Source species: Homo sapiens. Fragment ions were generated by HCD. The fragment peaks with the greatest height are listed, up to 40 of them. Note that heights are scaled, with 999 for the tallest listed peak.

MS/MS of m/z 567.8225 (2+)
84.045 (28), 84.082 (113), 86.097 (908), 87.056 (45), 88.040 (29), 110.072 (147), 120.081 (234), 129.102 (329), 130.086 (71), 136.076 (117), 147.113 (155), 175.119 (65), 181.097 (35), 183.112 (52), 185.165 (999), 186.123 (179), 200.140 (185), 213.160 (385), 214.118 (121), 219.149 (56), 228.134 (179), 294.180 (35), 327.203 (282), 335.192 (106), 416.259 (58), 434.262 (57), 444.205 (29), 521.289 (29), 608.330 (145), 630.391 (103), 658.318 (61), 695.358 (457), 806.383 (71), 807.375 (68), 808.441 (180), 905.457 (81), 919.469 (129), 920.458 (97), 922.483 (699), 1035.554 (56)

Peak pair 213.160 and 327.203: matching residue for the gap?
Gap 114.043: asparagine (N), residue mass 114.043.

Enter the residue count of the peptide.
11 amino acid residues.

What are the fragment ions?
84.08	imm K-NH3
86.10	imm L/I
87.06	imm N
129.10	y1-H2O+
130.09	y1-NH3+
147.11	y1+
185.17	a2+
200.14	IN-CO internal
213.16	b2+
228.13	IN internal
327.20	b3+
335.19	y3+
434.26	y4+
521.29	y5+
608.33	y6+
695.36	y7+
808.44	y8+
905.46	y9-NH3+
922.48	y9+

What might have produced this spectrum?
VINLSSSVSTK - high, 99%